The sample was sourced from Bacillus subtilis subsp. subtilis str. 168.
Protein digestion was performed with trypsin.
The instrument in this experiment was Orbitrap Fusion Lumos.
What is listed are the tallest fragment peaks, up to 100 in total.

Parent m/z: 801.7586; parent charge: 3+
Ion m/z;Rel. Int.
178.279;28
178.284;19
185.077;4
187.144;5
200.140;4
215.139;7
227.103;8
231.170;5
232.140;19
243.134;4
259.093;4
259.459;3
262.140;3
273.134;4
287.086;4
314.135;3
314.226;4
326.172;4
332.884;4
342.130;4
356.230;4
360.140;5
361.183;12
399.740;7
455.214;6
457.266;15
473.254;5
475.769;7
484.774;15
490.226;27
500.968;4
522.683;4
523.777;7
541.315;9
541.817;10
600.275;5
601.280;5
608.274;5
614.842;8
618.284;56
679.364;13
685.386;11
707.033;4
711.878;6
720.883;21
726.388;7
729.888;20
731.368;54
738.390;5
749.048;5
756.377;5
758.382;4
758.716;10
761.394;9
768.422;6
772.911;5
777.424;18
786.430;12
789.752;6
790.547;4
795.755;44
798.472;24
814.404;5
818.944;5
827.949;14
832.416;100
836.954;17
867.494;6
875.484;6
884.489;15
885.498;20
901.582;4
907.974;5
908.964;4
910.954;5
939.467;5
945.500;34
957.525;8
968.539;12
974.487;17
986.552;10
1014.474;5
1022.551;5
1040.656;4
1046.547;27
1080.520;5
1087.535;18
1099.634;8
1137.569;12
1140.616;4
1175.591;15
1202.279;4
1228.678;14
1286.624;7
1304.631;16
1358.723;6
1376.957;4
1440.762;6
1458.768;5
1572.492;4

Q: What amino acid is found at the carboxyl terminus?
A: That is arginine (R).

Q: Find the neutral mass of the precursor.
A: In daltons, 2402.254, from (m/z − 1.00728) × 3.

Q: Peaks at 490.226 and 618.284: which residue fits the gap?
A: Subtraction gives 128.058, which matches the residue mass of glutamine (Q) (128.059).

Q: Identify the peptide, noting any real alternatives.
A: KVQESLISTLEETLTIQEEGR
Match confidence: 0.99

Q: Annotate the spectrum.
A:
187.144	int(TL-CO)
215.139	int(TL)
232.140	y2
243.134	int(LE)
259.093	int(EE)
342.130	int(EET-H2O)
356.230	b3
360.140	int(EET)
361.183	y3
399.740	b7++
473.254	y8++
484.774	b9-H2O++
490.226	y4
523.777	y9++
541.315	b10-H2O++
541.817	b10-H2O++ 13C
600.275	y5-H2O
614.842	b11++
618.284	y5
679.364	b12++
685.386	b6
720.883	b13-H2O++
729.888	b13++
731.368	y6
777.424	b14-H2O++
786.430	b14++
795.755	prec-H2O+++
798.472	b7
814.404	y7-H2O
827.949	b15-H2O++
832.416	y7
836.954	b15++
867.494	b8-H2O
884.489	b16-H2O++
885.498	b8
907.974	y16-NH3++
945.500	y8
957.525	b17++
968.539	b9-H2O
986.552	b9
1046.547	y9
1099.634	b10
1175.591	y10
1228.678	b11
1286.624	y11-H2O
1304.631	y11
1440.762	b13-H2O
1458.768	b13

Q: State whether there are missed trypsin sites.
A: The sequence shows 1: after K1.

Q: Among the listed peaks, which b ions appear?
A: b3, b6, b7, b8, b9, b10, b11, b12, b13, b14, b15 and b17.

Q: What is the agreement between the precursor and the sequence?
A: The m/z calculates to 801.7586, so the error is 0.0 ppm.

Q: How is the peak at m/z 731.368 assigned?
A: Peak at m/z 731.368, assigned y6: the last 6 residues (IQEEGR), charge 1+.